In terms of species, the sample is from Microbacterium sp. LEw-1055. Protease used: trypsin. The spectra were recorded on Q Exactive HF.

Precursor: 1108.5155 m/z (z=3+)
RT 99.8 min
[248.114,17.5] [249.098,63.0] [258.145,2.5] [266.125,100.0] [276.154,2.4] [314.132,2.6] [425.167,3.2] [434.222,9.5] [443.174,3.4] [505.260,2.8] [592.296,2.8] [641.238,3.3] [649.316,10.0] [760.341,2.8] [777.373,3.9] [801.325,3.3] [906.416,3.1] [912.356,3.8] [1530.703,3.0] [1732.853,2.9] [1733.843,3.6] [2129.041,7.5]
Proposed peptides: {"HQPTDESEAAEPLADWERELLEQGSAGTEK": "strong, 90%"}
Calculated mass: 3322.5226 Da | Precursor mass error: +0.6 ppm | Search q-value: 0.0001 | Neutral mass: 3322.525 Da | Order not fixed by the main ion series: H1-Q2, P3-E11, P12-D15, W16-L21, G27-T28, E29-K30
Peak labels:
b2-H2O+ 248.114
b2-NH3+ 249.098
y2-H2O+ 258.145
b2+ 266.125
y2+ 276.154
int PTD 314.132
y4+ 434.222
int PTDE 443.174
y5+ 505.260
y6+ 592.296
y7+ 649.316
y8-NH3+ 760.341
y8+ 777.373
y9+ 906.416
y15+ 1732.853
y15+ isotope 1733.843
y19+ 2129.041